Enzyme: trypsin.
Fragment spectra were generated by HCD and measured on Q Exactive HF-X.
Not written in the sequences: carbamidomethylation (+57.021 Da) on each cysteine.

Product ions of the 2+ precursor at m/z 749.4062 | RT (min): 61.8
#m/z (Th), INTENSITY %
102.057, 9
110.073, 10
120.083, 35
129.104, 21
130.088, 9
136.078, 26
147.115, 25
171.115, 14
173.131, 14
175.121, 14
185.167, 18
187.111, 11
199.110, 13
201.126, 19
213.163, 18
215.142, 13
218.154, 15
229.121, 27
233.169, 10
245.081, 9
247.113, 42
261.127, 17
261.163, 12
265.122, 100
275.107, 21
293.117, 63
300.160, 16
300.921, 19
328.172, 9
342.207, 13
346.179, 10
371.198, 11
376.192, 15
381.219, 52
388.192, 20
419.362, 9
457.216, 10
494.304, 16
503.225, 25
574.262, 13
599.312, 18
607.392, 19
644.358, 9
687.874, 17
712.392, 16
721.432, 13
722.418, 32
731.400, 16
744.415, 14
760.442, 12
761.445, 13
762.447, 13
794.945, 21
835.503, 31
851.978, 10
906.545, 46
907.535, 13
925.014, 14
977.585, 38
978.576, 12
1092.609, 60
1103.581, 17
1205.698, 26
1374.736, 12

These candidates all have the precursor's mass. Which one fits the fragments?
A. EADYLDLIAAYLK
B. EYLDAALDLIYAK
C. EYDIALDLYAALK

B: EYLDAALDLIYAK. Matches among the b and y ions: 3 for A, 12 for B and 5 for C.

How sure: confident
Ions assigned:
102.057	a(1)
129.104	y(1)-18
130.088	y(1)-17
136.078	imm Y
147.115	y(1)
201.126	y(2)-17
218.154	y(2)
229.121	int LD
265.122	a(2)
275.107	b(2)-18
293.117	b(2)
300.160	int LDA
342.207	int LDL
371.198	int LDAA
381.219	y(3)
388.192	b(3)-18
494.304	y(4)
503.225	b(4)-18
574.262	b(5)-18
607.392	y(5)
722.418	y(6)
835.503	y(7)
906.545	y(8)
977.585	y(9)
1092.609	y(10)
1205.698	y(11)